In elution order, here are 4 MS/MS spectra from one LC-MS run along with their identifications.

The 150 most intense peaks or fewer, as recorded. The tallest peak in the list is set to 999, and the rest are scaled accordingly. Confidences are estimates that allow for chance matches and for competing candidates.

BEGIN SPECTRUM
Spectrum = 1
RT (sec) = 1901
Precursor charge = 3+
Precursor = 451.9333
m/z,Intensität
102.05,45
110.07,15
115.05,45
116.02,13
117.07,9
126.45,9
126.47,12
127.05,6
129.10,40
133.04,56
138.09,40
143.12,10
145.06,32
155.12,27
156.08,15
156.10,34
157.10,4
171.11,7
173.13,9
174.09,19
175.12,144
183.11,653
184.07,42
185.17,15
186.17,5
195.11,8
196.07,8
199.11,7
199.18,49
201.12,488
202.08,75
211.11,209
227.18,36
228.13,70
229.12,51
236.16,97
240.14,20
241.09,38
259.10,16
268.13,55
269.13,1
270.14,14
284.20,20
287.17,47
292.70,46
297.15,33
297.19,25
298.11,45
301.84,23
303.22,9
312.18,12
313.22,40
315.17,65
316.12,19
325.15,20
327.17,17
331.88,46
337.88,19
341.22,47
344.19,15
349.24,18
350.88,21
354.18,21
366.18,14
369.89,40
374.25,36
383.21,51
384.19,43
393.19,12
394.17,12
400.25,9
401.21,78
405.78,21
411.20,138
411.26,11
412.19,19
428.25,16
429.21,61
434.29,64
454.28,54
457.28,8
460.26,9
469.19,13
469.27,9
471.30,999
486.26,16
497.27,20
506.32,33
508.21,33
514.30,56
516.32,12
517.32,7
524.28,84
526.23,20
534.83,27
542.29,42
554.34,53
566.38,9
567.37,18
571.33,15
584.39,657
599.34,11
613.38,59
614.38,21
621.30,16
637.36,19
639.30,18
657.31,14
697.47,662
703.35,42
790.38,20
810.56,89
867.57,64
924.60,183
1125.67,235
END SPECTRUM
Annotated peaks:
* 175.12 = y1 +R
* 303.22 = y2 +K
* 374.25 = y3 +A
* 471.30 = y4 +P
* 236.16 = y4++
* 584.39 = y5 +L
* 292.70 = y5++
* 697.47 = y6 +I
* 349.24 = y6++
* 810.56 = y7 +L
* 405.78 = y7++
* 867.57 = y8 +G
* 434.29 = y8++
* 924.60 = y9 +G
* 506.32 = y10++ +S
* 534.83 = y11++ +G
* 1125.67 = y12 +G
* 229.12 = b2 +EV
* 657.31 = b8
* 454.28 = y4-NH3
* 554.34 = y12-H2O++
* 211.11 = b2-H2O
* 268.13 = b3-H2O
* 325.15 = b4-H2O
* 412.19 = b5-H2O
* 526.23 = b7-H2O
* 639.30 = b8-H2O
* 102.05 = a1
* 201.12 = a2
* 115.05 = GG internal
* 117.07 = GS-CO internal
* 127.05 = GS-H2O internal
* 129.10 = VG-CO internal
* 143.12 = GL-CO internal
* 145.06 = GS internal
* 157.10 = VG internal
* 171.11 = GL internal
* 184.07 = GGS-H2O internal
* 199.18 = LI-CO internal
* 202.08 = GGS internal
* 227.18 = LI internal
* 228.13 = GGL internal
* 259.10 = GGSG internal
* 284.20 = GLI internal
* 297.19 = PAK internal
* 315.17 = SGGL internal
* 341.22 = GGLI internal
* 269.13 = b3-H2O isotope
Sequences that fit:
* EVGGSGGLILPAKR (0.99)
Monoisotopic mass: 1352.7776 Da
Mass error: +0.3 ppm
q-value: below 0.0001
Source protein: Uncharacterized protein (SMACR_07145, A0A8S8ZIV7)
Species: Sordaria macrospora
Neutral mass: 1352.778 Da

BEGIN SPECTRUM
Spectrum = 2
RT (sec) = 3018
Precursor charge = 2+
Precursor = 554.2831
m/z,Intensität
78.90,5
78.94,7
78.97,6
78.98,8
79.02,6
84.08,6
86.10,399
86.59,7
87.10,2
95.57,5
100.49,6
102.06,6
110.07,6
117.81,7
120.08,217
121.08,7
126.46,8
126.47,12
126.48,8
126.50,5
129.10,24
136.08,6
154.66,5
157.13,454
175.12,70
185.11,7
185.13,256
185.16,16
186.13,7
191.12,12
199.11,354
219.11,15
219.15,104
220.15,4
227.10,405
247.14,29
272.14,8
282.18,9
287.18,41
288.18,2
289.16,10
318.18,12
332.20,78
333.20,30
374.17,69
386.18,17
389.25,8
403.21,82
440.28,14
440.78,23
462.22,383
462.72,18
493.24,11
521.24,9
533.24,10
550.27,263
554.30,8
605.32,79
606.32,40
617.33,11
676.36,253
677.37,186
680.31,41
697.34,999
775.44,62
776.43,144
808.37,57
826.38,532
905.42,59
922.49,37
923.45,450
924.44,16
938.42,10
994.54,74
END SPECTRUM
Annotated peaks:
* 175.12 = y1 +R
* 289.16 = y2 +N
* 403.21 = y3 +N
* 550.27 = y4 +F
* 697.34 = y5 +F
* 826.38 = y6 +E
* 462.22 = y7++ +P
* 185.13 = b2 +AL
* 282.18 = b3 +P
* 272.14 = y2-NH3
* 386.18 = y3-NH3
* 533.24 = y4-NH3
* 680.31 = y5-NH3
* 808.37 = y6-H2O
* 905.42 = y7-H2O
* 157.13 = a2
* 199.11 = PE-CO internal
* 227.10 = PE internal
* 374.17 = PEF internal
* 86.10 = imm(L/I)
* 102.06 = imm(E)
* 120.08 = imm(F)
* 87.10 = imm(L/I) isotope
* 121.08 = imm(F) isotope
* 186.13 = b2 isotope
* 462.72 = y7++ isotope
Sequences that fit:
* ALPEFFNNR (0.99)
Monoisotopic mass: 1106.5509 Da
Mass error: +0.7 ppm
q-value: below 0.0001
Source protein: Uncharacterized protein (SMACR_01844, A0A8S9A3L2)
Species: Sordaria macrospora
Neutral mass: 1106.552 Da

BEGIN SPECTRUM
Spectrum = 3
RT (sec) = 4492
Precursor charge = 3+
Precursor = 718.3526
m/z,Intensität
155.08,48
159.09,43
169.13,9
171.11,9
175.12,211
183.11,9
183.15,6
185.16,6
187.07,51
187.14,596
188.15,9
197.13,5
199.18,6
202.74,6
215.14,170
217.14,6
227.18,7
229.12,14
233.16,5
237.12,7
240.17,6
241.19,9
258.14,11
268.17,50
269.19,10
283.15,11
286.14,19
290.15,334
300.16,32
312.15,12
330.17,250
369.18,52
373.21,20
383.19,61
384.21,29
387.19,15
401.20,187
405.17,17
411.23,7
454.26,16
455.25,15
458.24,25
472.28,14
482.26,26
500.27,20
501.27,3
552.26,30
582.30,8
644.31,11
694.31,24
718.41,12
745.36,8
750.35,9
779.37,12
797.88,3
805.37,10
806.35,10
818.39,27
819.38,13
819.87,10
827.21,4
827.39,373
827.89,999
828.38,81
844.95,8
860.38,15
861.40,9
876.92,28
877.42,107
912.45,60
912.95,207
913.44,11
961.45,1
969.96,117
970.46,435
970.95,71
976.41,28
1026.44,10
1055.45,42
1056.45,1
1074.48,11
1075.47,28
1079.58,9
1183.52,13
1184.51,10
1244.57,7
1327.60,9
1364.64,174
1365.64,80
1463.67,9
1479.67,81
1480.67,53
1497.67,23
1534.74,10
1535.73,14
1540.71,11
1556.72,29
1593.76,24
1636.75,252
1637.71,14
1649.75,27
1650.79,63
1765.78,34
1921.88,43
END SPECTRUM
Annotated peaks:
* 175.12 = y1 +R
* 290.15 = y2 +D
* 405.17 = y3 +D
* 750.35 = y11++
* 1556.72 = y12 +G
* 827.39 = y13++ +P
* 876.92 = y14++ +V
* 912.45 = y15++ +A
* 969.96 = y16++ +D
* 215.14 = b2 +TL
* 330.17 = b3 +D
* 401.20 = b4 +A
* 500.27 = b5 +V
* 1055.45 = y8-NH3
* 1183.52 = y9-NH3
* 1636.75 = y13-NH3
* 818.39 = y13-H2O++
* 1921.88 = y16-NH3
* 961.45 = y16-NH3++
* 197.13 = b2-H2O
* 312.15 = b3-H2O
* 383.19 = b4-H2O
* 482.26 = b5-H2O
* 187.14 = a2
* 373.21 = a4
* 472.28 = a5
* 155.08 = PG internal
* 171.11 = AV internal
* 187.07 = DA internal
* 229.12 = LD internal
* 268.17 = AVP internal
* 286.14 = DAV internal
* 300.16 = LDA internal
* 582.30 = PGLWQ internal
* 159.09 = imm(W)
* 188.15 = a2 isotope
* 501.27 = b5 isotope
* 1056.45 = y8-NH3 isotope
Sequences that fit:
* TLDAVPGLWQSYFNRDDR (0.90)
Monoisotopic mass: 2152.0338 Da
Mass error: +1.0 ppm
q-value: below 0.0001
Source protein: Glutaminase GtaA (SMACR_06286, A0A8S8ZZ04)
Species: Sordaria macrospora
Neutral mass: 2152.036 Da

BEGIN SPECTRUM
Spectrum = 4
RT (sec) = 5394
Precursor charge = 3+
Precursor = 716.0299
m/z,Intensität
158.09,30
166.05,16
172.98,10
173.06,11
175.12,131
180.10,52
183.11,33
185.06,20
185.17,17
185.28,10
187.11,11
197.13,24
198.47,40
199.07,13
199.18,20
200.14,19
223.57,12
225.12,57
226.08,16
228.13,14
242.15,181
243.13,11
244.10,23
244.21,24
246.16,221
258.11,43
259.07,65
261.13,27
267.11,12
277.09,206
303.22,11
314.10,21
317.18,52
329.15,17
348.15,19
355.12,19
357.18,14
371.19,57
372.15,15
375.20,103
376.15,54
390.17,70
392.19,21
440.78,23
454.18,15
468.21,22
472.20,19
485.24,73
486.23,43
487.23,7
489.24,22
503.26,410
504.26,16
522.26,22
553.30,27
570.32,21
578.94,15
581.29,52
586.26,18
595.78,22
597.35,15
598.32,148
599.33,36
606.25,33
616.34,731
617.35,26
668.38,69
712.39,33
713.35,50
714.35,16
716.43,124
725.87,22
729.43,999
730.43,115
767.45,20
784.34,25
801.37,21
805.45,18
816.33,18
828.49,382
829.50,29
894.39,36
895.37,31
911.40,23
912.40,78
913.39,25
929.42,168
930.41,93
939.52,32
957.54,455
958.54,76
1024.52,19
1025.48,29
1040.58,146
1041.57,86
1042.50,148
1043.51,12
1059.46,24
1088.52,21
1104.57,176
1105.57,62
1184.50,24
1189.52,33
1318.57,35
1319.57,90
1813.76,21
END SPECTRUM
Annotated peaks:
* 175.12 = y1 +R
* 246.16 = y2 +A
* 375.20 = y3 +E
* 503.26 = y4 +Q
* 616.34 = y5 +L
* 729.43 = y6 +L
* 828.49 = y7 +V
* 957.54 = y8 +E
* 1104.57 = y9 +M(+15.99)
* 242.15 = b2 +LQ
* 371.19 = b3 +E
* 485.24 = b4 +N
* 598.32 = b5 +L
* 713.35 = b6 +D
* 929.42 = b8 +SE
* 1042.50 = b9 +I
* 1189.52 = b10 +M(+15.99)
* 1318.57 = b11 +E
* 158.09 = y1-NH3
* 486.23 = y4-NH3
* 243.13 = y4-H2O++
* 712.39 = y6-NH3
* 939.52 = y8-H2O
* 1040.58 = y9-CH4SO
* 225.12 = b2-NH3
* 468.21 = b4-NH3
* 581.29 = b5-NH3
* 911.40 = b8-H2O
* 912.40 = b8-NH3
* 1025.48 = b9-NH3
* 200.14 = NL-CO internal
* 228.13 = NL internal
* 258.11 = QE internal
* 259.07 = M(+15.99)E-H2O internal
* 261.13 = IM(+15.99) internal
* 277.09 = M(+15.99)E internal
* 329.15 = QEA internal
* 357.18 = ENL internal
* 372.15 = QEN internal
* 376.15 = M(+15.99)EV internal
* 390.17 = EIM(+15.99) internal
* 472.20 = ENLD internal
* 489.24 = IM(+15.99)EV internal
* 487.23 = y4-NH3 isotope
* 504.26 = y4 isotope
* 599.33 = b5 isotope
* 617.35 = y5 isotope
* 714.35 = b6 isotope
* 730.43 = y6 isotope
* 829.50 = y7 isotope
* 958.54 = y8 isotope
* 1043.51 = b9 isotope
* 1105.57 = y9 isotope
Sequences that fit:
* LQENLDSEIM(+15.99)EVLLQEAR (0.99)
Monoisotopic mass: 2145.0623 Da
Mass error: +2.6 ppm
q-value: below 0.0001
Source protein: Adenylate kinase isoenzyme 6 homolog (SMACR_04509, A0A8S9A1V3)
Species: Sordaria macrospora
Neutral mass: 2145.068 Da

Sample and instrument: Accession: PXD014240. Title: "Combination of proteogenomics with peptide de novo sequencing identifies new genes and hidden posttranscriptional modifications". The sample comes from Sordaria macrospora. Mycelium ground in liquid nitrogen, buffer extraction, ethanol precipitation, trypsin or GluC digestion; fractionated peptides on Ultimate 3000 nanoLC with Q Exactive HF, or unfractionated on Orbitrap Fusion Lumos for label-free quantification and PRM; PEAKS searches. Proteins were subjected to digestion with trypsin.